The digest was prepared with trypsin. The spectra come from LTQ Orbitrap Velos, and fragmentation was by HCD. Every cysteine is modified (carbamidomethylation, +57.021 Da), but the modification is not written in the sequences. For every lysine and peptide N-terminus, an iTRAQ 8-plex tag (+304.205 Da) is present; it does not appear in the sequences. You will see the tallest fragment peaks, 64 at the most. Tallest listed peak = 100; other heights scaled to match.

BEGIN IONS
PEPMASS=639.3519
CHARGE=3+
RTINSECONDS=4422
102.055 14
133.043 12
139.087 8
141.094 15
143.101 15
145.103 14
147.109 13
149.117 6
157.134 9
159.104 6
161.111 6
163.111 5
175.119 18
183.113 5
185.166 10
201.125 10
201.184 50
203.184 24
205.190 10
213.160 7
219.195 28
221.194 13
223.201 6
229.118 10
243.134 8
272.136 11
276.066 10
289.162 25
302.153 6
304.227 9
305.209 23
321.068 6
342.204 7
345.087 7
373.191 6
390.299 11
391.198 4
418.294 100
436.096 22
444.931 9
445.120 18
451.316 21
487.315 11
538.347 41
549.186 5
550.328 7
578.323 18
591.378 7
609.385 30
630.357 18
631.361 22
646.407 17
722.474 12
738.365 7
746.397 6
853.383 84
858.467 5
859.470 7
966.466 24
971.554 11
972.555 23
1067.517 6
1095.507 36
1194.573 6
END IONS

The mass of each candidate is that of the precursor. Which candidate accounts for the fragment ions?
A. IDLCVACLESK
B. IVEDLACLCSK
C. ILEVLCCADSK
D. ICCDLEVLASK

Choose D, ICCDLEVLASK.

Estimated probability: 0.99
Ions assigned:
mz,ion
102.055,immonium E
133.043,immonium C(cam)
185.166,int(VL-CO)
201.125,int(DL-CO)
213.160,int(VL)
229.118,int(DL)
243.134,int(LE)
276.066,int(CD)
305.209,tag ion
321.068,int(CC)
342.204,int(LEV)
390.299,a1
418.294,b1
436.096,int(CCD)
451.316,y1
538.347,y2
549.186,int(CCDL)
550.328,a2
578.323,b2
591.378,y3-H2O
609.385,y3
722.474,y4
738.365,b3
853.383,b4
966.466,b5
1067.517,a6
1095.507,b6
1194.573,b7